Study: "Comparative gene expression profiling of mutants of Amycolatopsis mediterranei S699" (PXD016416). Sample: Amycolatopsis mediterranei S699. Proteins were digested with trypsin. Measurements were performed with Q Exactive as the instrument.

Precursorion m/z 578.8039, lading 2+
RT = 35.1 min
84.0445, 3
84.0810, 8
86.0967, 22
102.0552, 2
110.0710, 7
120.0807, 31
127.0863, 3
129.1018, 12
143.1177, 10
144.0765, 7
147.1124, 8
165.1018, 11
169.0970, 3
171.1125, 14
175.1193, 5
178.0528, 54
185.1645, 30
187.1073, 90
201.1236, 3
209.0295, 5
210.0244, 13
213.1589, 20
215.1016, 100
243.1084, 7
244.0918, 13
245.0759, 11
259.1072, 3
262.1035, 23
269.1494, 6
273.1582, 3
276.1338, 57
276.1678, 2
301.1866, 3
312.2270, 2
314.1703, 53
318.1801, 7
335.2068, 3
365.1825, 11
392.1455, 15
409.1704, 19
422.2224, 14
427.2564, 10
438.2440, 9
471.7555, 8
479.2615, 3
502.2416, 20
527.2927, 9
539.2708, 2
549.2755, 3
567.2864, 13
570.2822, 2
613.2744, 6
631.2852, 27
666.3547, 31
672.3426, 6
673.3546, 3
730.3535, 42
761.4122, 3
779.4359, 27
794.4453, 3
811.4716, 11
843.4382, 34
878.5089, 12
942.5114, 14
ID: DVVLVEHM(ox)AK (very high, 99%)
Mods: oxidation on M8
Chemical formula: C50H85N13O16S
Precursor error: -2.2 ppm
Intensity explained: 64%
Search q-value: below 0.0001
Observed mass: 1155.593 Da
Residues whose order the peaks leave open: D1-V2, M8-A9
Identified fragments:
84.0445, 3 Imm-E-H2O
84.0810, 8 Imm-K-NH3
86.0967, 22 Imm-L/I
102.0552, 2 Imm-E
110.0710, 7 Imm-H
120.0807, 31 ?
127.0863, 3 ?
129.1018, 12 y1-H2O
143.1177, 10 ?
144.0765, 7 ?
147.1124, 8 y1
165.1018, 11 ?
169.0970, 3 ?
171.1125, 14 ?
175.1193, 5 ?
178.0528, 54 ?
185.1645, 30 internal VL-CO
187.1073, 90 a2
201.1236, 3 y2-NH3
209.0295, 5 ?
210.0244, 13 ?
213.1589, 20 internal VL
215.1016, 100 b2
243.1084, 7 ?
244.0918, 13 ?
245.0759, 11 ?
259.1072, 3 ?
262.1035, 23 ?
269.1494, 6 ?
273.1582, 3 ?
276.1338, 57 ?
276.1678, 2 ?
301.1866, 3 y3-CH4SO
312.2270, 2 internal VVL
314.1703, 53 b3
318.1801, 7 ?
335.2068, 3 ?
365.1825, 11 y3
392.1455, 15 ?
409.1704, 19 ?
422.2224, 14 y7^2
427.2564, 10 b4
438.2440, 9 y4-CH4SO
471.7555, 8 y8^2
479.2615, 3 internal LVEH
502.2416, 20 y4
527.2927, 9 ?
539.2708, 2 ?
549.2755, 3 ?
567.2864, 13 y5-CH4SO
570.2822, 2 ?
613.2744, 6 y5-H2O
631.2852, 27 y5
666.3547, 31 y6-CH4SO
672.3426, 6 ?
673.3546, 3 ?
730.3535, 42 y6
761.4122, 3 ?
779.4359, 27 y7-CH4SO
794.4453, 3 ?
811.4716, 11 ?
843.4382, 34 y7
878.5089, 12 y8-CH4SO
942.5114, 14 y8